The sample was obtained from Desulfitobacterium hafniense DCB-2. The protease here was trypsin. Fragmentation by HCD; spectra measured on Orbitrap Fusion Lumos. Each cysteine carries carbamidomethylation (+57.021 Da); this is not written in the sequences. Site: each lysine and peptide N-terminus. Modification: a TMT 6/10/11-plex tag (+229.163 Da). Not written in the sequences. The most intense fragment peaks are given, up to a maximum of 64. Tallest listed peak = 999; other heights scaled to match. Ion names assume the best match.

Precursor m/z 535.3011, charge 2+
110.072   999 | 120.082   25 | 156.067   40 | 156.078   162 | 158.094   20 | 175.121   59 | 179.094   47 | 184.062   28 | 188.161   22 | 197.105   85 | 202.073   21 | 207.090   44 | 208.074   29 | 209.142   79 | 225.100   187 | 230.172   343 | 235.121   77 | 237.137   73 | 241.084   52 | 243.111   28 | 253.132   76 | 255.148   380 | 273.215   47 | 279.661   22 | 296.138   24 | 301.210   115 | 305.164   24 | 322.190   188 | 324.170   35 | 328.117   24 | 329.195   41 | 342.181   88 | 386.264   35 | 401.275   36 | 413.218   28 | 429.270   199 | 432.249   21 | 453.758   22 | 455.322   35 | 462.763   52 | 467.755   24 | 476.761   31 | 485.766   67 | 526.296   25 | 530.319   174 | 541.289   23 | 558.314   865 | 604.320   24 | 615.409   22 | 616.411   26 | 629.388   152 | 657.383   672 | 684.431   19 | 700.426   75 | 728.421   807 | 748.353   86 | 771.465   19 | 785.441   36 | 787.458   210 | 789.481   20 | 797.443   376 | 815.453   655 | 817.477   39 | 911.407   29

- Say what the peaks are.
  255.148 (y2) | 342.181 (y3) | 413.218 (y4) | 301.210 (b1) | 429.270 (b2) | 558.314 (b3) | 657.383 (b4) | 728.421 (b5) | 815.453 (b6) | 476.761 (b7(2+)) | 237.137 (y2-H2O) | 324.170 (y3-H2O) | 541.289 (b3-NH3) | 797.443 (b6-H2O) | 467.755 (b7-H2O(2+)) | 273.215 (a1) | 401.275 (a2) | 530.319 (a3) | 629.388 (a4) | 700.426 (a5) | 787.458 (a6) | 526.296 (prec-H2O(2+)) | 197.105 (internal SH-CO) | 207.090 (internal SH-H2O) | 225.100 (internal SH) | 296.138 (internal ASH) | 110.072 (imm H) | 230.172 (tag ion)

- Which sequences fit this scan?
  AQEVASHV, probability 99%

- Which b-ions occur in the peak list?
  b1, b2, b3, b4, b5, b6 and b7.

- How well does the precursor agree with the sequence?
  theoretical_mz=535.2956; error=+10.3 ppm.

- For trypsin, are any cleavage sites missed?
  None.

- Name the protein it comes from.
  ATP-dependent endonuclease of the OLD family-like protein (Dhaf_0640, B8FV59), residues 594 to 601.